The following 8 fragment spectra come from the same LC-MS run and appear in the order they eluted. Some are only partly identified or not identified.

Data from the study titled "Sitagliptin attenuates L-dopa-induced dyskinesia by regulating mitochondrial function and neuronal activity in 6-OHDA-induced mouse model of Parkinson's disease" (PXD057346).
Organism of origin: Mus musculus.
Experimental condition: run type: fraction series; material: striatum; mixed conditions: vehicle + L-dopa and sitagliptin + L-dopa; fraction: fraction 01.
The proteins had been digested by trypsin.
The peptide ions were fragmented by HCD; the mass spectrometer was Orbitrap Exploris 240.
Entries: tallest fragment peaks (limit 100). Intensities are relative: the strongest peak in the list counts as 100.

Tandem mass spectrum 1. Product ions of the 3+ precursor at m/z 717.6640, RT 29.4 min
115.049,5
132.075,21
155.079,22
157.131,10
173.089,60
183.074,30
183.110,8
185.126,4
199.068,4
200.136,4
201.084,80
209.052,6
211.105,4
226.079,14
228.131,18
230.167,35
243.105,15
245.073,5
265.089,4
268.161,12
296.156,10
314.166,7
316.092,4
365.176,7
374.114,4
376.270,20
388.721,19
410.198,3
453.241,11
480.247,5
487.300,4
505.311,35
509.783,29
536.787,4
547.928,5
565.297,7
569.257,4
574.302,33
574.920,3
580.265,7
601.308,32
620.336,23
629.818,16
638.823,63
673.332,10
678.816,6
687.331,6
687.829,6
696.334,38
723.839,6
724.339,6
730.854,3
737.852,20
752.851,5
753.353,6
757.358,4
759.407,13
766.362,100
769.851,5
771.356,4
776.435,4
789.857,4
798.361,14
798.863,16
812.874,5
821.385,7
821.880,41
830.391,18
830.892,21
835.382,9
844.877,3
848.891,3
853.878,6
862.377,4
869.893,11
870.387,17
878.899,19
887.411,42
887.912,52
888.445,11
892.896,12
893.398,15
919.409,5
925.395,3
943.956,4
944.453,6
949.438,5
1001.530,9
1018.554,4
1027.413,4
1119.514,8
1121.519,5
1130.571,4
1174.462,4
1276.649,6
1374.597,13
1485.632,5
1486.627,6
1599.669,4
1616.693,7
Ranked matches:
* EAINQGM[+15.9949]DEELERDEK[+229.1629] [99%]
Modifications: oxidation on M7 and a TMT 6/10/11-plex tag on K16 | Backbone bonds with an ion: 13 of 15 | Residues the ladder does not order: E1-A2, N4-Q5
Interpreted peaks: 376.270 -> y1+, 505.311 -> y2+, 620.336 -> y3+, 776.435 -> y4+, 388.721 -> y4++, 453.241 -> y5++, 1018.554 -> y6+, 509.783 -> y6++, 574.302 -> y7++, 1276.649 -> y8+, 638.823 -> y8++, 696.334 -> y9++, 769.851 -> y10++, 798.361 -> y11++, 919.409 -> y13++, 201.084 -> b2+, 314.166 -> b3+, 487.300 -> y2-H2O+, 759.407 -> y4-NH3+, 888.445 -> y5-NH3+, 1001.530 -> y6-NH3+, 1130.571 -> y7-NH3+, 565.297 -> y7-H2O++, 629.818 -> y8-H2O++, 687.331 -> y9-H2O++, 687.829 -> y9-NH3++, 737.852 -> y10-CH4SO++, 766.362 -> y11-CH4SO++, 853.878 -> y12-NH3++, 887.411 -> y13-CH4SO++, 183.074 -> b2-H2O+, 296.156 -> b3-H2O+, 410.198 -> b4-H2O+, 173.089 -> a2+, 157.131 -> internal AI-CO, 185.126 -> internal AI, 200.136 -> internal IN-CO, 228.131 -> internal IN, 243.105 -> internal NQ, 245.073 -> internal DE, 374.114 -> internal DEE, 230.167 -> whole tag, 798.863 -> y11++ isotope, 887.912 -> y13-CH4SO++ isotope

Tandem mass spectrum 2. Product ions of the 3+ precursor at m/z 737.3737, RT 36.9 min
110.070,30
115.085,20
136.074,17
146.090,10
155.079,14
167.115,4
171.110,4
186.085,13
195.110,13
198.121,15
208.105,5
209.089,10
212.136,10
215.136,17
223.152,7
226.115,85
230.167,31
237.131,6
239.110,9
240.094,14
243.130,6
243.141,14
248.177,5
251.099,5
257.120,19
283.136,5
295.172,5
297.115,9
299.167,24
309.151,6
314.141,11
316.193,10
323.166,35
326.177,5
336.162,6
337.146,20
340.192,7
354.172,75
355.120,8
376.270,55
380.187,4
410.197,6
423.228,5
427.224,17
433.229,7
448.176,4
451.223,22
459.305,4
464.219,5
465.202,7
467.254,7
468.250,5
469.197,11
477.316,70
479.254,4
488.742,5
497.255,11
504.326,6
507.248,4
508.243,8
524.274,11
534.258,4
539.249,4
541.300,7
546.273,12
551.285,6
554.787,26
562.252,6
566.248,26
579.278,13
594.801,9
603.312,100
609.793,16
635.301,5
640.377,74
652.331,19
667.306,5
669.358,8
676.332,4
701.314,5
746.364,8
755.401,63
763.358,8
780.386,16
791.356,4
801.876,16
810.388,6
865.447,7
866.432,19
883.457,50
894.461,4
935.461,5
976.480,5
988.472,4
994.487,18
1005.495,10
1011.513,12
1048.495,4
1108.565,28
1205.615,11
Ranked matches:
* IGQQPQQPGAPPQQDYTK[+229.1629] [99%]
Modifications: a TMT 6/10/11-plex tag on K18 | Backbone bonds with an ion: 14 of 17 | Residues the ladder does not order: I1-G2, P8-A10
Interpreted peaks: 376.270 -> y1+, 477.316 -> y2+, 640.377 -> y3+, 755.401 -> y4+, 883.457 -> y5+, 1011.513 -> y6+, 1108.565 -> y7+, 554.787 -> y7++, 1205.615 -> y8+, 603.312 -> y8++, 171.110 -> b2+, 299.167 -> b3+, 427.224 -> b4+, 524.274 -> b5+, 652.331 -> b6+, 780.386 -> b7+, 1005.495 -> b10+, 459.305 -> y2-H2O+, 865.447 -> y5-H2O+, 866.432 -> y5-NH3+, 433.229 -> y5-H2O++, 994.487 -> y6-NH3+, 497.255 -> y6-H2O++, 546.273 -> y7-NH3++, 594.801 -> y8-NH3++, 410.197 -> b4-NH3+, 507.248 -> b5-NH3+, 635.301 -> b6-NH3+, 763.358 -> b7-NH3+, 988.472 -> b10-NH3+, 155.079 -> internal PG, 167.115 -> internal PP-CO, 186.085 -> internal GQ, 195.110 -> internal PP, 198.121 -> internal QP-CO, 226.115 -> internal QP, 257.120 -> internal QQ, 283.136 -> internal QPG, 314.141 -> internal GQQ, 323.166 -> internal PPQ, 354.172 -> internal QQP, 451.223 -> internal PQQP, 469.197 -> internal PQQD, 508.243 -> internal PQQPG, 566.248 -> internal PPQQD, 579.278 -> internal PQQPGA, 136.074 -> imm(Y), 230.167 -> whole tag

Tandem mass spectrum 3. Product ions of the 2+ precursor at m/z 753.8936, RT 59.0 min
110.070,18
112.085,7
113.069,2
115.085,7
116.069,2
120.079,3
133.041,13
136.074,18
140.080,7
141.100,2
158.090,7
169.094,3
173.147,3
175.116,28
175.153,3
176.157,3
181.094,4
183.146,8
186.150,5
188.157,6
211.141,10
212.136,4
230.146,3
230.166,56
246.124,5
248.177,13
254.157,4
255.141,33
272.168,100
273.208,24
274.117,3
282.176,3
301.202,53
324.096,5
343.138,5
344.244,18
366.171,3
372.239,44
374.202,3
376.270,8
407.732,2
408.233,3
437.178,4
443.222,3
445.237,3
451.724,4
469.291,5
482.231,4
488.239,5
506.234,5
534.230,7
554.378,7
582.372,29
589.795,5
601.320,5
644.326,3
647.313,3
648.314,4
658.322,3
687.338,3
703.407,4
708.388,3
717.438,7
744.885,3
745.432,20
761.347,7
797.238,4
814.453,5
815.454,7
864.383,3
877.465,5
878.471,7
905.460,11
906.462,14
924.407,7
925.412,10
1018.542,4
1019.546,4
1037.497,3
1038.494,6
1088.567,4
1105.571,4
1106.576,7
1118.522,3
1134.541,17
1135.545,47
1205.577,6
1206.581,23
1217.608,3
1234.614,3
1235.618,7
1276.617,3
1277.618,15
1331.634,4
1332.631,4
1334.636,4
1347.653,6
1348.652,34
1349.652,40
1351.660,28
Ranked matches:
* [+229.1629]-AAPLYC[+57.0215]LSEPR picked at isotope +1 [99%]
Modifications: a TMT 6/10/11-plex tag on the N-terminus and carbamidomethylation on C6 | Backbone bonds with an ion: 10 of 10 | Residues the ladder does not order: none
Interpreted peaks: 175.116 -> y1+, 272.168 -> y2+, 488.239 -> y4+, 601.320 -> y5+, 761.347 -> y6+, 924.407 -> y7+, 1037.497 -> y8+, 1134.541 -> y9+, 1205.577 -> y10+, 301.202 -> b1+, 372.239 -> b2+, 469.291 -> b3+, 582.372 -> b4+, 745.432 -> b5+, 905.460 -> b6+, 1018.542 -> b7+, 1105.571 -> b8+, 1234.614 -> b9+, 158.090 -> y1-NH3+, 254.157 -> y2-H2O+, 255.141 -> y2-NH3+, 273.208 -> a1+, 344.244 -> a2+, 554.378 -> a4+, 717.438 -> a5+, 877.465 -> a6+, 744.885 -> parent-NH3++, 141.100 -> internal AP-CO, 169.094 -> internal AP, 183.146 -> internal PL-CO, 211.141 -> internal PL, 246.124 -> internal C[+57.0215]L-CO, 274.117 -> internal C[+57.0215]L, 282.176 -> internal APL, 324.096 -> internal YC[+57.0215], 374.202 -> internal PLY, 437.178 -> internal LYC[+57.0215], 445.237 -> internal APLY, 534.230 -> internal PLYC[+57.0215], 647.313 -> internal PLYC[+57.0215]L, 112.085 -> imm(R-NH3), 133.041 -> imm(C(cam)), 136.074 -> imm(Y), 230.166 -> whole tag, 648.314 -> internal PLYC[+57.0215]L isotope, 878.471 -> a6+ isotope, 906.462 -> b6+ isotope, 925.412 -> y7+ isotope, 1019.546 -> b7+ isotope, 1038.494 -> y8+ isotope, 1106.576 -> b8+ isotope, 1135.545 -> y9+ isotope, 1206.581 -> y10+ isotope, 1235.618 -> b9+ isotope

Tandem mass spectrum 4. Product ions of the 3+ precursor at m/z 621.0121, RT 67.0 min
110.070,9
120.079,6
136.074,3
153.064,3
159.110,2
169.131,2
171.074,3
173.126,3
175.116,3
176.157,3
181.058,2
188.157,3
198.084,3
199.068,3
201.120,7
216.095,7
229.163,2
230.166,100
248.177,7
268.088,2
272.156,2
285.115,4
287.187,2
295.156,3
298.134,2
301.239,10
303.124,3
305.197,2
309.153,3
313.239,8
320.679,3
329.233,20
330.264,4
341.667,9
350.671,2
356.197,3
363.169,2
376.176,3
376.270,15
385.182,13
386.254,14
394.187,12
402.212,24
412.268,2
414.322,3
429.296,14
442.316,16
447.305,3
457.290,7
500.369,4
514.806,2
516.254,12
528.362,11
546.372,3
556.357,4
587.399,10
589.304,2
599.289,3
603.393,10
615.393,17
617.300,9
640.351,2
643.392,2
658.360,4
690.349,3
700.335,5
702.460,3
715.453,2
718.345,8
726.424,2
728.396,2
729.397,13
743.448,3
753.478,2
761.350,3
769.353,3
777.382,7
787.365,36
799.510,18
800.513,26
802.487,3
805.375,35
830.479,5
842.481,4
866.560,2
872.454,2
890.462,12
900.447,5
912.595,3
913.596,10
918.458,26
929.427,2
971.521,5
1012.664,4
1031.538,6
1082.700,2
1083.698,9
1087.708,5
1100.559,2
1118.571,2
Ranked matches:
* [+229.1629]-GNN[-17.0265]TTSLLSQSVAK[+229.1629] [20%]
* [+229.1629]-GN[-17.0265]NTTSLLSQSVAK[+229.1629] [15%]
Interpreted peaks, taking the likeliest candidate: 376.270 -> y1+, 447.305 -> y2+, 546.372 -> y3+, 287.187 -> b1+, 599.289 -> b4+, 700.335 -> b5+, 787.365 -> b6+, 900.447 -> b7+, 1100.559 -> b9+, 429.296 -> y2-H2O+, 528.362 -> y3-H2O+, 615.393 -> y4-H2O+, 743.448 -> y5-H2O+, 830.479 -> y6-H2O+, 769.353 -> b6-H2O+, 872.454 -> a7+, 230.166 -> whole tag

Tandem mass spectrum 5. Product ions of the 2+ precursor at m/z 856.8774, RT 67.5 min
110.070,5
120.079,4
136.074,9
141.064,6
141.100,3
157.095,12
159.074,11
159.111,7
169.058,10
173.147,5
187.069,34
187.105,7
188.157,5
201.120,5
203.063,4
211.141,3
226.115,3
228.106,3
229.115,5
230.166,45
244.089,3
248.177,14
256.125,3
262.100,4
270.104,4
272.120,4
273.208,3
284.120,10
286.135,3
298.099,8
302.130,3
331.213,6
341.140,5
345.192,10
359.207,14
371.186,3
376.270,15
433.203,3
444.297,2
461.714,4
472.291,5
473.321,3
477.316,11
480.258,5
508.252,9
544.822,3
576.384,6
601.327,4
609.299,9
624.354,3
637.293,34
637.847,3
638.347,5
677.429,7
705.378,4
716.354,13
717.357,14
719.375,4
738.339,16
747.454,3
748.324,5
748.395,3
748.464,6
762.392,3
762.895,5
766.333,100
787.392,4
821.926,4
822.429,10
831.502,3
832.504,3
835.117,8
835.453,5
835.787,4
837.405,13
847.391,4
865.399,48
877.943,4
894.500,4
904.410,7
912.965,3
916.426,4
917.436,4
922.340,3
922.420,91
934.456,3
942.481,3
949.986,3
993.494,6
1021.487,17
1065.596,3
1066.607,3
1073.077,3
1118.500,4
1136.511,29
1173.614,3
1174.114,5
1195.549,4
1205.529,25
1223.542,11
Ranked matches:
* [+229.1629]-DYEEVGVDSVEGEG [99%]
Modifications: a TMT 6/10/11-plex tag on the N-terminus | Backbone bonds with an ion: 10 of 13 | Residues the ladder does not order: V10-E11, G12-G14
Interpreted peaks: 262.100 -> y3+, 345.192 -> b1+, 508.252 -> b2+, 637.293 -> b3+, 766.333 -> b4+, 865.399 -> b5+, 922.420 -> b6+, 1021.487 -> b7+, 1136.511 -> b8+, 1223.542 -> b9+, 187.069 -> y2-H2O+, 244.089 -> y3-H2O+, 748.324 -> b4-H2O+, 847.391 -> b5-H2O+, 904.410 -> b6-H2O+, 1118.500 -> b8-H2O+, 1205.529 -> b9-H2O+, 480.258 -> a2+, 609.299 -> a3+, 738.339 -> a4+, 837.405 -> a5+, 993.494 -> a7+, 1195.549 -> a9+, 157.095 -> internal VG, 159.111 -> internal SV-CO, 187.105 -> internal SV, 201.120 -> internal EV-CO, 203.063 -> internal DS, 229.115 -> internal EV, 272.120 -> internal GVD, 284.120 -> internal VDS-H2O, 286.135 -> internal EVG, 302.130 -> internal VDS, 371.186 -> internal VGVD, 136.074 -> imm(Y), 230.166 -> whole tag

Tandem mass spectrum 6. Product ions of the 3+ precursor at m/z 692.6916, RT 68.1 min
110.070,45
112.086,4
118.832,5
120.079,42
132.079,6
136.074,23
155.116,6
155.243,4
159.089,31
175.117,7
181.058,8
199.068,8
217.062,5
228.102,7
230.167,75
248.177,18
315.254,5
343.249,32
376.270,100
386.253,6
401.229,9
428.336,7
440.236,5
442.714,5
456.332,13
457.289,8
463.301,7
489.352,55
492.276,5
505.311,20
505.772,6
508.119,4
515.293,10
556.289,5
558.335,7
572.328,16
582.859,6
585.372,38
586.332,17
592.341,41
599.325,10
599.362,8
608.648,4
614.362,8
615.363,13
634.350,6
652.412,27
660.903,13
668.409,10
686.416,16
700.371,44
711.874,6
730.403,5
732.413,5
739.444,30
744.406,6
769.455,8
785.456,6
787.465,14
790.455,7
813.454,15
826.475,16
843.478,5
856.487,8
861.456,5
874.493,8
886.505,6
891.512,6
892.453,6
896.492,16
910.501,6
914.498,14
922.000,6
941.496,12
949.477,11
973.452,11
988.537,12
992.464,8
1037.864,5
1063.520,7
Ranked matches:
* [+229.1629]-LIETTSNM[+15.9949]N[+0.9840]SSYIK[+229.1629] [90%]
Modifications: a TMT 6/10/11-plex tag on the N-terminus, oxidation on M8, deamidation on N9 and a TMT 6/10/11-plex tag on K14 | Backbone bonds with an ion: 13 of 13 | Residues the ladder does not order: none
Interpreted peaks: 376.270 -> y1+, 489.352 -> y2+, 652.412 -> y3+, 739.444 -> y4+, 826.475 -> y5+, 941.496 -> y6+, 343.249 -> b1+, 456.332 -> b2+, 585.372 -> b3+, 686.416 -> b4+, 787.465 -> b5+, 874.493 -> b6+, 988.537 -> b7+, 668.409 -> b4-H2O+, 769.455 -> b5-H2O+, 856.487 -> b6-H2O+, 315.254 -> a1+, 428.336 -> a2+, 136.074 -> imm(Y), 230.167 -> whole tag

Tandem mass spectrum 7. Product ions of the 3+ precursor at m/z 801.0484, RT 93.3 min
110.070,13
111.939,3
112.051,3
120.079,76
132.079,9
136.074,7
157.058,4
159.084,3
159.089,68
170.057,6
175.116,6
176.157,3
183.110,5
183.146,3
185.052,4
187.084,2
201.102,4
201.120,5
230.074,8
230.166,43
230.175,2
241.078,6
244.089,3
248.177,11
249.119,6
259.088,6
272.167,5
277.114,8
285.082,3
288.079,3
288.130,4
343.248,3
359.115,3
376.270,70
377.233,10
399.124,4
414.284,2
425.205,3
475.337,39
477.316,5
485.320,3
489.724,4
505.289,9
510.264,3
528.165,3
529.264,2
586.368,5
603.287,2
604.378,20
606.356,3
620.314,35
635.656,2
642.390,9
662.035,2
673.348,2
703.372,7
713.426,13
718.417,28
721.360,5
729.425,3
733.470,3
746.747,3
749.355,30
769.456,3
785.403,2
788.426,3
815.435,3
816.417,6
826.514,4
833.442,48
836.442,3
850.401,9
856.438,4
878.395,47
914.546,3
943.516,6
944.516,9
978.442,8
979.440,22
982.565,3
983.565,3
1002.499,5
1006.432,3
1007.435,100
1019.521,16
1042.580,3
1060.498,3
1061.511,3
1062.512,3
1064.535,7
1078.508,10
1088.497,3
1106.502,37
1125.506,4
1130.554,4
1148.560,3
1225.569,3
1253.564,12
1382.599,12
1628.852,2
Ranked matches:
* [+229.1629]-FQDEEEVFEWN[+0.9840]NEVK[+229.1629] [95%]
Modifications: a TMT 6/10/11-plex tag on the N-terminus, deamidation on N11 and a TMT 6/10/11-plex tag on K15 | Backbone bonds with an ion: 14 of 14 | Residues the ladder does not order: none
Interpreted peaks: 376.270 -> y1+, 475.337 -> y2+, 604.378 -> y3+, 718.417 -> y4+, 833.442 -> y5+, 1019.521 -> y6+, 510.264 -> y6++, 1148.560 -> y7+, 377.233 -> b1+, 505.289 -> b2+, 620.314 -> b3+, 749.355 -> b4+, 878.395 -> b5+, 1007.435 -> b6+, 1106.502 -> b7+, 1253.564 -> b8+, 1382.599 -> b9+, 586.368 -> y3-H2O+, 815.435 -> y5-H2O+, 816.417 -> y5-NH3+, 1002.499 -> y6-NH3+, 1130.554 -> y7-H2O+, 603.287 -> b3-NH3+, 1088.497 -> b7-H2O+, 721.360 -> a4+, 850.401 -> a5+, 979.440 -> a6+, 1078.508 -> a7+, 1225.569 -> a8+, 230.074 -> internal N[+0.9840]N, 241.078 -> internal EE-H2O, 244.089 -> internal QD, 249.119 -> internal FE-CO, 259.088 -> internal EE, 277.114 -> internal FE, 359.115 -> internal N[+0.9840]NE, 120.079 -> imm(F), 159.089 -> imm(W), 230.166 -> whole tag

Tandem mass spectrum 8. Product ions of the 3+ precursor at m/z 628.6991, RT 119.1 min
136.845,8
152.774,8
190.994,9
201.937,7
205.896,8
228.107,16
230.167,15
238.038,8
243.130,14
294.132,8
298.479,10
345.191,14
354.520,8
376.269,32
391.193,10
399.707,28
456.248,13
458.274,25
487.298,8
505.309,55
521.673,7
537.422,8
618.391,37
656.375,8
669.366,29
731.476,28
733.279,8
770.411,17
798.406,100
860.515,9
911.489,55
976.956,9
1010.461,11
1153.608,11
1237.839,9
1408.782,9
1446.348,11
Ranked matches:
* [+229.1629]-DLPNELIELLEK[+229.1629] [99%]
Modifications: a TMT 6/10/11-plex tag on the N-terminus and a TMT 6/10/11-plex tag on K12 | Backbone bonds with an ion: 10 of 11 | Residues the ladder does not order: P3-N4
Interpreted peaks: 376.269 -> y1+, 505.309 -> y2+, 618.391 -> y3+, 731.476 -> y4+, 860.515 -> y5+, 345.191 -> b1+, 458.274 -> b2+, 669.366 -> b4+, 798.406 -> b5+, 911.489 -> b6+, 1153.608 -> b8+, 487.298 -> y2-H2O+, 656.375 -> y9-H2O++, 770.411 -> a5+, 243.130 -> internal EL, 230.167 -> whole tag